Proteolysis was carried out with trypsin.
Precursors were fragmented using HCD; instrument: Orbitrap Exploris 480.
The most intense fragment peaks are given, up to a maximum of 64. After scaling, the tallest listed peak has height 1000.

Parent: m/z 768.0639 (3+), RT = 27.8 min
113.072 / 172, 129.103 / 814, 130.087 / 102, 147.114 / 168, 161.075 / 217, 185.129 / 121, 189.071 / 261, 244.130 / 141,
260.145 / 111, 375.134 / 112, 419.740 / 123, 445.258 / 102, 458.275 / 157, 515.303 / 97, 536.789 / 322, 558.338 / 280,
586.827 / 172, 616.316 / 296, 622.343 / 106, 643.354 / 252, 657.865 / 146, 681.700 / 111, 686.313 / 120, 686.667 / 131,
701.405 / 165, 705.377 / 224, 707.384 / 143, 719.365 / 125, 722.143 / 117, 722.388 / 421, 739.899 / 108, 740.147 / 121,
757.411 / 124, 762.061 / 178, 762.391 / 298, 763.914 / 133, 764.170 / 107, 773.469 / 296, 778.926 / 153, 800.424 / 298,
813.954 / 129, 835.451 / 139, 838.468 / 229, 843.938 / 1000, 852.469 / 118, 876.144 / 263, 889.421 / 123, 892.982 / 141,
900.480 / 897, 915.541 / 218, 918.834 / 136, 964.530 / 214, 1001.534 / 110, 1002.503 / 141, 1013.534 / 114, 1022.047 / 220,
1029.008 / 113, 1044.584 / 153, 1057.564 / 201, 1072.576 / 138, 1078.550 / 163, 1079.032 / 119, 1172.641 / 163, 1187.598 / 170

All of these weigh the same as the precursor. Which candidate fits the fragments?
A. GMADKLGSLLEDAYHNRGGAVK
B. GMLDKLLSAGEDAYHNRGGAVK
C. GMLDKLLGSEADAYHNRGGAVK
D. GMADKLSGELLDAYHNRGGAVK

GMADKLSGELLDAYHNRGGAVK, labeled D. Counting the matched b and y ions gives 18 for A, 12 for B, 12 for C and 22 for D.

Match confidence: very high
Fragment assignments: 147.114 [y1], 701.405 [y7], 838.468 [y8], 419.740 [y8^2], 1001.534 [y9], 1072.576 [y10], 536.789 [y10^2], 1187.598 [y11], 707.384 [y13^2], 800.424 [y15^2], 843.938 [y16^2], 900.480 [y17^2], 964.530 [y18^2], 1022.047 [y19^2], 681.700 [y19^3], 1057.564 [y20^2], 705.377 [y20^3], 189.071 [b2], 375.134 [b4], 616.316 [b6], 889.421 [b9], 1002.503 [b10], 1029.008 [b20^2], 1078.550 [b21^2], 129.103 [y1-H2O], 130.087 [y1-NH3], 1013.534 [y19-NH3^2], 686.313 [b7-NH3], 161.075 [a2], 762.061 [precursor-H2O^3], 762.391 [precursor-NH3^3], 244.130 [int. DK]